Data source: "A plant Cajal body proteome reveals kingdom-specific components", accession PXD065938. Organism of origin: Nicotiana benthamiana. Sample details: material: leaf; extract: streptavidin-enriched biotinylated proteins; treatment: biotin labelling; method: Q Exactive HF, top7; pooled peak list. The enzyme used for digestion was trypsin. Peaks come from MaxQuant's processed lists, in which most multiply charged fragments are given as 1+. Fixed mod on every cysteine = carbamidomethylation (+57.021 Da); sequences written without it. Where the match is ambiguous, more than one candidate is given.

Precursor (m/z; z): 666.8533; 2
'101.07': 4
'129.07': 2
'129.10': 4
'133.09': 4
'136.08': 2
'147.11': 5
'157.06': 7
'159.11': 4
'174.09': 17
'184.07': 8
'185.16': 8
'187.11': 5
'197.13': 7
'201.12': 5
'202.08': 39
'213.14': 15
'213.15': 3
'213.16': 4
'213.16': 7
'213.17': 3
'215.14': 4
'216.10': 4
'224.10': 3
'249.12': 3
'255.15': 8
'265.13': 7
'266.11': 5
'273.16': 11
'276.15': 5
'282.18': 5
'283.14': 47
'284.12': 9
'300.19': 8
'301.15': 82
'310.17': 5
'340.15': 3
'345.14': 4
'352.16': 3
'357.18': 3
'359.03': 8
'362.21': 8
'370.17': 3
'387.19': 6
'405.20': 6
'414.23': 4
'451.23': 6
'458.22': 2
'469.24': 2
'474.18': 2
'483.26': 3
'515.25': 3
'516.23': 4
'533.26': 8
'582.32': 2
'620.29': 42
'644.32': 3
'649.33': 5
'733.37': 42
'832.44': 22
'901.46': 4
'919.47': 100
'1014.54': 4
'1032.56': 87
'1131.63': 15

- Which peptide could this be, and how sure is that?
  NSVISVISQEEK (99%)

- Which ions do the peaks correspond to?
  {"y1": 147.11, "y2": 276.15, "y3": 405.20, "y4": 533.26, "y5": 620.29, "y6": 733.37, "y7": 832.44, "y8": 919.47, "y9": 1032.56, "y10": 1131.63, "b2": 202.08, "b3": 301.15, "b4": 414.23, "y1-18": 129.10, "y3-18": 387.19, "y4-18": 515.25, "y4-17": 516.23, "y8-18": 901.46, "y8-18^2": 451.23, "y9-18": 1014.54, "b2-18": 184.07, "b3-18": 283.14, "b3-17": 284.12, "b5-18": 483.26, "b6-18": 582.32, "a2": 174.09, "a3": 273.16, "SV-28 internal": 159.11, "VI-28 internal": 185.16, "SV internal": 187.11, "IS internal": 201.12, "VI internal": 213.16, "SQ internal": 216.10, "SVI-18 internal": 282.18, "SVI internal": 300.19, "SQE internal": 345.14, "ISQE internal": 458.22, "SQEE internal": 474.18, "immonium Q": 101.07}